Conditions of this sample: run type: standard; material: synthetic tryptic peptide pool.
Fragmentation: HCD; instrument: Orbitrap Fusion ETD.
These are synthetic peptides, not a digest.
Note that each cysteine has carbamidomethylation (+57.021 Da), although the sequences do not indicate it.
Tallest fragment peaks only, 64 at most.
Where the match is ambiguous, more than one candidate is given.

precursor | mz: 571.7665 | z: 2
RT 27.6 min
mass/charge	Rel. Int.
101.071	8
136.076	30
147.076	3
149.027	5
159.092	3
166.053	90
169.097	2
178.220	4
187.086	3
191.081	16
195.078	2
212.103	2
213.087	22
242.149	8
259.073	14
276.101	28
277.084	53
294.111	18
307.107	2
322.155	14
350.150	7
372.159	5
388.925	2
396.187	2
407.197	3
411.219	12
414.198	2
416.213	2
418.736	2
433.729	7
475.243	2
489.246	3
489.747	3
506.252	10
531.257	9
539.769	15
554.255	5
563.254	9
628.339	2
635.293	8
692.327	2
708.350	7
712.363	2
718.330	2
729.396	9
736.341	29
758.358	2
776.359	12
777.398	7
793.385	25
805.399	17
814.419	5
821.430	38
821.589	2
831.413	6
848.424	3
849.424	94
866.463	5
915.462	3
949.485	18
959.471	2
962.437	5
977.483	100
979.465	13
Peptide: YWRETLQM[+15.9949] (very high, 99%)
PTMs: oxidation on M8; Monoisotopic mass: 1141.5226 Da; Intensity explained: 79%; Backbone bonds with an ion: 7 of 7; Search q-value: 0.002; Precursor neutral mass: 1141.518 Da; Cleavage: one end was not made by the enzyme
Interpreted peaks:
101.071 immonium Q
136.076 immonium Y
159.092 immonium W
166.053 y1
242.149 internal-LQ
276.101 y2-18
277.084 y2-17
294.111 y2
322.155 a2
350.150 b2
407.197 y3
416.213 b6-18^2+
489.246 b7^2+
489.747 b7^2+ iso1
506.252 b3
539.769 precursor-64^2+
563.254 precursor-17^2+
635.293 b4
708.350 a5
718.330 b5-18
736.341 b5
776.359 y6-17
793.385 y6
821.430 a6
831.413 b6-18
849.424 b6
915.462 y7-64
949.485 a7
959.471 b7-18
962.437 y7-17
977.483 b7
979.465 y7